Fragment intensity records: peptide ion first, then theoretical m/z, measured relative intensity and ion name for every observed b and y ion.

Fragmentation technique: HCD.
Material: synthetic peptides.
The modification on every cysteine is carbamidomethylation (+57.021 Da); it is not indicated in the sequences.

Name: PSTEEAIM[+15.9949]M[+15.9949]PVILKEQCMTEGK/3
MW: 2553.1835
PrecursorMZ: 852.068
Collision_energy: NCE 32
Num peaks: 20
147.113 541 y1
185.092 500 b2
204.134 749 y2
286.140 208 b3
333.177 333 y3
415.182 250 b4
434.225 375 y4
544.225 291 b5
555.750 291 y9++
615.262 458 b6
725.296 416 y6
728.346 375 b7
853.354 291 y7
913.930 333 y15++
982.397 458 y8
1110.492 666 y9
1111.514 375 b19++
1223.576 999 y10
1336.660 624 y11
1532.781 500 y13

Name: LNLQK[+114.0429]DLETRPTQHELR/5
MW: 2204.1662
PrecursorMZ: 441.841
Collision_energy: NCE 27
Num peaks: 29
175.119 80 y1
228.134 679 b2
277.656 220 y4++
288.203 290 y2
294.159 20 y7+++
341.218 210 b3
379.876 410 y9+++
413.725 30 b6++
417.246 310 y3
422.890 280 y10+++
440.735 70 y7++
460.585 579 y11+++
469.277 70 b4
470.267 20 b7++
498.927 460 y12+++
518.786 80 y8++
554.305 310 y4
569.310 739 y9++
579.639 330 y13+++
585.312 30 b9++
622.326 180 y14+++
633.831 999 y10++
660.020 120 y15+++
682.363 40 y5
690.373 290 y11++
747.887 430 y12++
826.442 20 b6
868.956 40 y13++
880.464 50 y7

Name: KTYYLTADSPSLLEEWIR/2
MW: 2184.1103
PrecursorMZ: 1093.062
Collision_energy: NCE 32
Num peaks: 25
175.119 210 y1
230.150 80 b2
288.203 60 y2
393.213 90 b3
474.282 200 y3
556.277 170 b4
603.325 210 y4
669.361 340 b5
672.843 30 y11++
732.367 150 y5
770.408 90 b6
841.445 100 b7
845.452 120 y6
956.472 210 b8
958.536 60 y7
1043.504 100 b9
1045.568 60 y8
1142.620 699 y9
1229.652 999 y10
1344.679 639 y11
1415.717 629 y12
1516.764 889 y13
1629.848 470 y14
1792.912 190 y15
1955.975 50 y16

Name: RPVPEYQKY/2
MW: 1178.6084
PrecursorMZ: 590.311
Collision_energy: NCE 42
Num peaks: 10
182.081 30 y1
225.645 10 b4++
254.161 60 b2
310.176 120 y2
353.230 260 b3
450.282 20 b4
579.325 999 b5
742.388 360 b6
870.447 170 b7
998.542 20 b8

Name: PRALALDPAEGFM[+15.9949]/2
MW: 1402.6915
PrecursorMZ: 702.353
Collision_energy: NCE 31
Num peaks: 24
166.053 969 y1
254.161 30 b2
313.122 350 y2
325.198 20 b3
369.219 20 b7++
370.143 210 y3
417.745 40 b8++
438.282 60 b4
453.264 40 b9++
499.186 100 y4
509.319 60 b5
517.785 60 b10++
546.296 140 b11++
570.223 20 y5
619.830 30 b12++
622.404 200 b6
667.276 320 y6
737.430 999 b7
782.303 50 y7
834.483 30 b8
905.520 220 b9
1034.563 360 b10
1091.584 280 b11
1238.653 180 b12

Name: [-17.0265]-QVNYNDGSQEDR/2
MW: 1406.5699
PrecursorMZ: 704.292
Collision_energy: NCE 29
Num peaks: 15
175.119 190 y1
211.108 170 b2
290.146 230 y2
325.151 999 b3
419.188 190 y3
488.214 180 b4
542.221 60 y9++
547.247 210 y4
602.257 30 b5
634.279 150 y5
691.301 679 y6
717.284 60 b6
806.328 629 y7
920.370 949 y8
1083.434 150 y9

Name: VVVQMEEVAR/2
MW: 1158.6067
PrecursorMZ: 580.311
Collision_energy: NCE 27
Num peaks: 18
175.119 60 y1
199.144 999 b2
246.156 80 y2
298.213 160 b3
345.224 70 y3
367.679 10 y6++
426.271 70 b4
431.708 140 y7++
474.267 120 y4
481.242 370 y8++
530.776 30 y9++
557.312 30 b5
603.310 340 y5
734.350 919 y6
815.397 10 b7
862.409 719 y7
961.477 989 y8
1060.546 60 y9

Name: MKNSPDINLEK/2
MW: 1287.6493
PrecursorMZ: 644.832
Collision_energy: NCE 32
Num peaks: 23
147.113 170 y1
260.143 420 b2
276.155 120 y2
374.186 240 b3
389.239 90 y3
414.727 30 y7++
450.716 20 b8++
458.243 10 y8++
461.218 130 b4
503.282 240 y4
507.258 20 b9++
579.312 350 y10++
616.366 210 y5
673.297 40 b6
731.393 60 y6
786.381 40 b7
828.446 669 y7
900.424 60 b8
915.478 440 y8
1013.508 70 b9
1029.521 999 y9
1142.551 40 b10
1157.616 60 y10

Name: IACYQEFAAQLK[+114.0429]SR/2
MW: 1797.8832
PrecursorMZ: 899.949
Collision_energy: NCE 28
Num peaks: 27
175.119 110 y1
185.128 80 b2
262.151 290 y2
345.159 569 b3
504.289 380 y3
508.222 70 b4
617.373 380 y4
636.281 120 b5
646.341 30 y10++
727.873 60 y11++
745.432 460 y5
765.324 160 b6
807.888 230 y12++
816.469 799 y6
843.407 140 y13++
887.506 959 y7
912.392 90 b7
983.429 90 b8
1034.574 999 y8
1054.466 60 b9
1163.617 859 y9
1182.525 50 b10
1291.675 589 y10
1295.609 20 b11
1454.739 300 y11
1537.747 20 b12
1614.769 40 y12

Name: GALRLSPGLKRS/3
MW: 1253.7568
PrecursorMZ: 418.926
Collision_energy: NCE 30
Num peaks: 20
129.066 200 b2
252.169 111 y4++
262.151 111 y2
299.687 200 b6++
329.206 910 y6++
348.214 67 b7++
372.722 133 y7++
376.724 67 b8++
390.246 977 y3
398.251 244 b4
503.330 311 y4
507.314 178 y9++
511.335 200 b5
560.352 999 y5
563.856 888 y10++
598.367 866 b6
599.375 289 y11++
657.404 710 y6
744.436 89 y7
752.441 377 b8

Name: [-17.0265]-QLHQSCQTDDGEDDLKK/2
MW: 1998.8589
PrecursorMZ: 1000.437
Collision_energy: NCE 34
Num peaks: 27
147.113 150 y1
275.208 460 y2
362.182 999 b3
388.292 240 y3
490.241 769 b4
503.319 230 y4
577.273 340 b5
618.346 150 y5
737.304 170 b6
804.410 480 y7
865.362 230 b7
888.379 120 y15++
919.437 210 y8
966.410 70 b8
1034.464 120 y9
1081.437 220 b9
1135.511 200 y10
1196.464 200 b10
1253.485 50 b11
1263.570 60 y11
1382.528 40 b12
1423.601 120 y12
1497.555 70 b13
1510.633 340 y13
1612.582 230 b14
1638.691 80 y14
1725.666 50 b15

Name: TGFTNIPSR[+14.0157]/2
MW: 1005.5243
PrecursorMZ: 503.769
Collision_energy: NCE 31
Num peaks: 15
159.076 120 b2
189.135 80 y1
276.167 40 y2
306.145 130 b3
351.201 10 y6++
373.219 999 y3
407.193 40 b4
424.735 10 y7++
486.303 240 y4
521.235 30 b5
600.346 519 y5
634.320 30 b6
701.394 719 y6
848.462 100 y7
905.484 70 y8